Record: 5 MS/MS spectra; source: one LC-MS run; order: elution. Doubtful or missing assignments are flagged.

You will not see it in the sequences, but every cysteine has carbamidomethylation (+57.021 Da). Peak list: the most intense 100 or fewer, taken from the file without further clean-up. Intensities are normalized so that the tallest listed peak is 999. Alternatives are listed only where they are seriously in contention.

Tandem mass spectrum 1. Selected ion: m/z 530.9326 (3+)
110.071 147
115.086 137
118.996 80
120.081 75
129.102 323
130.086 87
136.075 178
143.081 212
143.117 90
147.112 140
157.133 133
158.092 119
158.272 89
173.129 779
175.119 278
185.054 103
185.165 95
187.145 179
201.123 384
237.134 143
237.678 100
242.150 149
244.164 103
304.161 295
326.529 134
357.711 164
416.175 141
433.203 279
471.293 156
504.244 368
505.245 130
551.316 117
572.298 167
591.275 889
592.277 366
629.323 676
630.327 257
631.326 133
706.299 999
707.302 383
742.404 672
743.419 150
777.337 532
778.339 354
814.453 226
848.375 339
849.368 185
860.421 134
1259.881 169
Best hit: SGDKLAGIAADSAEER with an M+1 precursor, 99%
Chemical formula: C64H108N20O27
Residues the ladder does not order: S1-A6
Peak assignments: [(175.119, "y1"), (304.161, "y2"), (433.203, "y3"), (504.244, "y4"), (591.275, "y5"), (706.299, "y6"), (777.337, "y7"), (848.375, "y8"), (572.298, "b6"), (629.323, "b7"), (742.404, "b8"), (158.092, "y1-NH3"), (416.175, "y3-NH3"), (115.086, "int(AA-CO)"), (143.081, "int(AA)"), (242.150, "int(LAG)"), (505.245, "y4 13C"), (592.277, "y5 13C"), (630.327, "b7 13C"), (631.326, "b7 13C2"), (707.302, "y6 13C"), (778.339, "y7 13C")]

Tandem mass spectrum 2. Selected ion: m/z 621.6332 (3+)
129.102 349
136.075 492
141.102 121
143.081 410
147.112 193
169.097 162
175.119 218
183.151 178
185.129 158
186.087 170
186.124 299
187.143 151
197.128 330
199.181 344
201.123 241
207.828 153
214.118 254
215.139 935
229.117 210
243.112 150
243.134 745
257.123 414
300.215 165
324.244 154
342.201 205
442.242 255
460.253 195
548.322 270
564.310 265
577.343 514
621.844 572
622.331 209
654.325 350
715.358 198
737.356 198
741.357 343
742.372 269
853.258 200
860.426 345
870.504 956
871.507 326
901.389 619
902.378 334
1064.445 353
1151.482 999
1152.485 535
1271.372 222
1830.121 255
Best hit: AANVELISYCSPDHGTK with an M+1 precursor, 99%
Chemical formula: C79H124N22O28S
Residues the ladder does not order: V4-I7, P12-D13, H14-T16
Peak assignments: [(147.112, "y1"), (442.242, "y4"), (654.325, "y6"), (741.357, "y7"), (901.389, "y8"), (1064.445, "y9"), (1151.482, "y10"), (143.081, "b2"), (257.123, "b3"), (129.102, "y1-H2O"), (342.201, "int(VEL)"), (136.075, "imm Y"), (1152.485, "y10 13C")]

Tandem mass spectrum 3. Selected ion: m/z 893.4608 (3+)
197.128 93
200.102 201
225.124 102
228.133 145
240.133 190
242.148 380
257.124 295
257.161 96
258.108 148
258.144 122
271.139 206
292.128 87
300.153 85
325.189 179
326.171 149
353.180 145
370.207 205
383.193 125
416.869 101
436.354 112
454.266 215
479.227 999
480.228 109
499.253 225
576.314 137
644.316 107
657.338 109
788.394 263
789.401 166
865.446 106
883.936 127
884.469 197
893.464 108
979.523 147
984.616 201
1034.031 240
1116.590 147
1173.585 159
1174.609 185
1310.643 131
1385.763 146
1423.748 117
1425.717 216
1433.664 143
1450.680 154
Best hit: IQQEIGELPM[+15.9949]VLHGGTGIPDAMVQK with an M+1 precursor, 80%; or IQQEIGELP[+15.9949]MVLHGGTGIPDAMVQK with an M+1 precursor, 10%
These differ only in where the modification sits.
Peak assignments for the leading candidate: [(576.314, "y5"), (788.394, "y7"), (1173.585, "y12"), (1310.643, "y13"), (883.936, "y17++"), (242.148, "b2"), (370.207, "b3"), (499.253, "b4"), (257.161, "y2-H2O"), (258.144, "y2-NH3"), (225.124, "b2-NH3"), (353.180, "b3-NH3"), (300.153, "int(EIG)"), (326.171, "int(IPD)"), (383.193, "int(GIPD)"), (789.401, "y7 13C")]

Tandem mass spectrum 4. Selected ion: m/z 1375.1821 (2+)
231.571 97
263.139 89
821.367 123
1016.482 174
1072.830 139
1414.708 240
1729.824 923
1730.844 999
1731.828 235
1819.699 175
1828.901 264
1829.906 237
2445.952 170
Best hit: VADTN[+0.9840]GVYVVPAFTGLGAPHWDAYAR with an M+1 precursor, 55%
Peak assignments: [(1414.708, "y13"), (1729.824, "y16"), (1828.901, "y17"), (821.367, "b8"), (263.139, "int(VY)"), (1829.906, "y17 13C")]

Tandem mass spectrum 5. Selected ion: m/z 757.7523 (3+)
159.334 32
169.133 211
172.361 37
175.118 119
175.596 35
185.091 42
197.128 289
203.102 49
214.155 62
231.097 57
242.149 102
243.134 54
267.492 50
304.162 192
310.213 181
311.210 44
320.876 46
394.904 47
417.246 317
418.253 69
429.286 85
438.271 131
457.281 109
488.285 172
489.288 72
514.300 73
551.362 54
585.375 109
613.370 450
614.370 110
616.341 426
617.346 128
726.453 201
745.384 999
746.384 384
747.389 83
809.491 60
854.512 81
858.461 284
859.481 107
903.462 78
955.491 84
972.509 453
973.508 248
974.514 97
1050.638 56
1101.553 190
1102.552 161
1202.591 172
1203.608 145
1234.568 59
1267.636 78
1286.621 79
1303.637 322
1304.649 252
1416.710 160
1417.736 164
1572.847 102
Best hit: AGIPVLFGVITTENIEQAIER with an M+1 precursor, 99%
Chemical formula: C102H168N26O32
Residues the ladder does not order: A1-I3, P4-V5, F7-V9
Peak assignments: [(175.118, "y1"), (304.162, "y2"), (417.246, "y3"), (488.285, "y4"), (616.341, "y5"), (745.384, "y6"), (858.461, "y7"), (972.509, "y8"), (1101.553, "y9"), (1202.591, "y10"), (1303.637, "y11"), (242.149, "b3"), (438.271, "b5"), (551.362, "b6"), (854.512, "b9"), (955.491, "y8-NH3"), (1286.621, "y11-NH3"), (1050.638, "b11-H2O"), (214.155, "a3"), (169.133, "int(PV-CO)"), (185.091, "int(TT-H2O)"), (197.128, "int(PV)"), (203.102, "int(TT)"), (231.097, "int(TE)"), (243.134, "int(IE)"), (310.213, "int(IPV)"), (457.281, "int(PVLF)"), (514.300, "int(PVLFG)"), (613.370, "int(PVLFGV)"), (418.253, "y3 13C"), (489.288, "y4 13C"), (614.370, "int(PVLFGV) 13C"), (617.346, "y5 13C"), (746.384, "y6 13C"), (747.389, "y6 13C2"), (973.508, "y8 13C"), (974.514, "y8 13C2"), (1102.552, "y9 13C"), (1304.649, "y11 13C")]

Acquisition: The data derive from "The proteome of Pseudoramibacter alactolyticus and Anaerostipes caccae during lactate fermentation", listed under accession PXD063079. Species listed for the study: Anaerostipes caccae and Pseudoramibacter alactolyticus. Recorded for this sample: material: cells; time: mid-exponential phase. enzyme=trypsin. Precursors were fragmented using HCD; instrument: Q Exactive.